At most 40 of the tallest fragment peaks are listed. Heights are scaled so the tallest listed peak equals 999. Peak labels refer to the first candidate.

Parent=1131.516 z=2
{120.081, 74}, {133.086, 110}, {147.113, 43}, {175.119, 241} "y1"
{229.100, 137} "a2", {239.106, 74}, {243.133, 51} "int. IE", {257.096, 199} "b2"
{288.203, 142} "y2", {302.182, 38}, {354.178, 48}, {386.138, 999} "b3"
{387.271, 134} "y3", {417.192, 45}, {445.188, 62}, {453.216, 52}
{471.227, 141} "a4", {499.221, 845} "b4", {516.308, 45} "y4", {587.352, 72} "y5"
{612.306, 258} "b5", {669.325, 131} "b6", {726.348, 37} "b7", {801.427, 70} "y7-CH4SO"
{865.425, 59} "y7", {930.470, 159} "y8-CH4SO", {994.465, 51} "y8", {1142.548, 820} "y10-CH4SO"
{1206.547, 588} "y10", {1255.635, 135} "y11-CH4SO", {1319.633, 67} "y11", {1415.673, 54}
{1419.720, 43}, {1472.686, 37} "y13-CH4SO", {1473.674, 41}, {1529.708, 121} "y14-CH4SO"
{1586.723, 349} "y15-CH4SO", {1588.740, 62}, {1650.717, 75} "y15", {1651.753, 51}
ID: C[Pyro-carbamidomethyl]IELLGGGC[Carbamidomethyl]LPDEM[Oxidation]MAEVLR
Est. probability: 35%
Lower-ranked matches: C[Pyro-carbamidomethyl]IELLGGGC[Carbamidomethyl]LPDEMM[Oxidation]AEVLR - 35%
Same sequence; the site is what is uncertain.

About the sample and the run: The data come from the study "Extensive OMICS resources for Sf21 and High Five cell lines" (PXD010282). The study's record names Spodoptera frugiperda and Trichoplusia ni. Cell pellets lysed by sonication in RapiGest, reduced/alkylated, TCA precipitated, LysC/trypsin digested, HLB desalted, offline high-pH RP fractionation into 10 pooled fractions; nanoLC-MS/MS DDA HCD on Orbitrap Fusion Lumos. Sample details: strain: Sf21; material: cells; extract: tryptic peptides, high pH reversed-phase prefractionated; method: MaxQuant Andromeda peak list, HCD FTMS. Protease for the digest: trypsin. The software merged each recognised isotope cluster into one peak at charge 1.